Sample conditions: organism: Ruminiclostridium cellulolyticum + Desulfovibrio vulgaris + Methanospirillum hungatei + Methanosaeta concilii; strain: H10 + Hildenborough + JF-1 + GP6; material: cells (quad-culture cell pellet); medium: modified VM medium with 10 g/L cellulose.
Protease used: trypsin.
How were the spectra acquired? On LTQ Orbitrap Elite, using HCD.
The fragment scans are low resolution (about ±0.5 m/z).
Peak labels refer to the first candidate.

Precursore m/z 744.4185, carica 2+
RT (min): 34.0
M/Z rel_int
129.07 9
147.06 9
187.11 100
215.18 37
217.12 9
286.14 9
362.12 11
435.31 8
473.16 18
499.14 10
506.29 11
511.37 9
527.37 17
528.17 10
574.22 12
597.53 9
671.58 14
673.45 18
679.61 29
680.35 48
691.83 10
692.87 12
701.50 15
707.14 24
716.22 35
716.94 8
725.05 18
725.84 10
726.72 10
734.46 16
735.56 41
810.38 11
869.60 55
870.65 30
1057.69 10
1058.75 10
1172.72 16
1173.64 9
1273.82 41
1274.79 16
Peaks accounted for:
129.07: y1-H2O
147.06: y1
187.11: a2
215.18: b2
286.14: y3-NH3
435.31: y9++
473.16: y5
574.22: y6
673.45: y7
716.22: b7
735.56: prec-H2O++
869.60: y9
870.65: y9 iso1
1057.69: y11
1172.72: y12
1173.64: y12 iso1
1273.82: y13
1274.79: y13 iso1
Likeliest peptide: TITDSTPVVTGLGVK
Reliability: 0.99
Molecular formula: C65H114N16O23
Monoisotopic mass: 1486.8243 Da
Precursor error: -1.2 ppm
Intensity explained: 60%
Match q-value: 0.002
Protein: Cellulosome anchoring protein cohesin region (Ccel_0728, B8I7V0)
Residues: 1396-1410
Species: Ruminiclostridium cellulolyticum
Observed mass: 1486.822 Da
Termini: one end was not made by the enzyme
Order not shown by the fragments: T1-I2, S5-T6, G11-V14